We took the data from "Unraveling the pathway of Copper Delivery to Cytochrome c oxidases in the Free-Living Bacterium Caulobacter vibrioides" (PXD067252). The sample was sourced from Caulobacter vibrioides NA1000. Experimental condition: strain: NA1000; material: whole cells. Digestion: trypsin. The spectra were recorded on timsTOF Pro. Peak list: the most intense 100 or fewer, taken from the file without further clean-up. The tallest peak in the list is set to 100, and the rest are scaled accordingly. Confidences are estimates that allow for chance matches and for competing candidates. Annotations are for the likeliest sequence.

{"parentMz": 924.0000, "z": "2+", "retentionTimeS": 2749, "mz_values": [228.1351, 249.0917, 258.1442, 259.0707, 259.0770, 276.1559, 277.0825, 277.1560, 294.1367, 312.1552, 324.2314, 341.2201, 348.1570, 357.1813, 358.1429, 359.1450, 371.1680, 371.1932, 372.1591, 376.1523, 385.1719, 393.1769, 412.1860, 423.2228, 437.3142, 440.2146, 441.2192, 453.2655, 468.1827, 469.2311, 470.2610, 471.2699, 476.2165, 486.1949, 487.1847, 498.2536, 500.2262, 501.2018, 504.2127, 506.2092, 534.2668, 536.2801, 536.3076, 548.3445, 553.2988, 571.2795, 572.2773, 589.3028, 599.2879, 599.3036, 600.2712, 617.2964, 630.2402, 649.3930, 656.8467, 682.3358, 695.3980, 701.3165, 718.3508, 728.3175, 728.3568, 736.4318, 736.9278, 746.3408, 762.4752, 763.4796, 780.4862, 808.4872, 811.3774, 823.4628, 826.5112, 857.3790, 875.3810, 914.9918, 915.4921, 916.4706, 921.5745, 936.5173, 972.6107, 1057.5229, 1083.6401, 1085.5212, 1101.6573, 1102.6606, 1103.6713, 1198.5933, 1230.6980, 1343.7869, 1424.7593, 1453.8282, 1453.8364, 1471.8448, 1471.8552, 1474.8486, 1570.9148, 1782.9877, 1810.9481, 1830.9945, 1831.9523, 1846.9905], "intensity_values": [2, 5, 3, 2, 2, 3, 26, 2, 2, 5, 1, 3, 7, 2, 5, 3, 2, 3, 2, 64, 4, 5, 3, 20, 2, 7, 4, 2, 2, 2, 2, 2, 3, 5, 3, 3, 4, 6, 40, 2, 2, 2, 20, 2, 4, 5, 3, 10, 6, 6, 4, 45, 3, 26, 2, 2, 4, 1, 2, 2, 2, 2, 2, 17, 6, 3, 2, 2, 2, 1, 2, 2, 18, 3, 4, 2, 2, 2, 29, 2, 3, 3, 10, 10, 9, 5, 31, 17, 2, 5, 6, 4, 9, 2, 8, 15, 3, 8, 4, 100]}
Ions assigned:
| m/z | ion |
|---|---|
| 276.1559 | y2 |
| 423.2228 | y3 |
| 536.3076 | y4 |
| 649.3930 | y5 |
| 762.4752 | y6 |
| 972.6107 | y8 |
| 1101.6573 | y9 |
| 1230.6980 | y10 |
| 1343.7869 | y11 |
| 1471.8448 | y12 |
| 736.4318 | y12++ |
| 1570.9148 | y13 |
| 277.0825 | b2 |
| 376.1523 | b3 |
| 504.2127 | b4 |
| 617.2964 | b5 |
| 746.3408 | b6 |
| 875.3810 | b7 |
| 1085.5212 | b9 |
| 1198.5933 | b10 |
| 1424.7593 | b12 |
| 258.1442 | y2-H2O |
| 1083.6401 | y9-H2O |
| 1453.8282 | y12-H2O |
| 259.0770 | b2-H2O |
| 312.1552 | b3-CH4SO |
| 358.1429 | b3-H2O |
| 440.2146 | b4-CH4SO |
| 486.1949 | b4-H2O |
| 487.1847 | b4-NH3 |
| 553.2988 | b5-CH4SO |
| 599.2879 | b5-H2O |
| 600.2712 | b5-NH3 |
| 682.3358 | b6-CH4SO |
| 728.3175 | b6-H2O |
| 857.3790 | b7-H2O |
| 249.0917 | a2 |
| 348.1570 | a3 |
| 476.2165 | a4 |
| 589.3028 | a5 |
| 1057.5229 | a9 |
| 914.9918 | precursor-H2O++ |
| 915.4921 | precursor-NH3++ |
| 1846.9905 | precursor |
| 228.1351 | internal VQ |
| 341.2201 | internal VQL |
| 371.1932 | internal QLE |
| 437.3142 | internal PLIL |
| 469.2311 | internal LEEP |
| 470.2610 | internal EVQL |
| 441.2192 | b4-CH4SO M+1 |
| 736.9278 | y12++ M+1 |
| 763.4796 | y6 M+1 |
| 1102.6606 | y9 M+1 |
| 1103.6713 | y9 M+2 |
Best candidate: M(ox)EVQLEEPLILLFEK [99%]
PTMs: oxidation on M1 | Calculated mass: 1845.9798 Da | Error: +3.1 ppm | Explained intensity: 81% | Backbone bonds with an ion: 11 of 14 | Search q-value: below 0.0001 | Protein's organism: Caulobacter vibrioides | Measured neutral mass: 1845.985 Da | Order taken from the database: M1-E2, P8-L9, E14-K15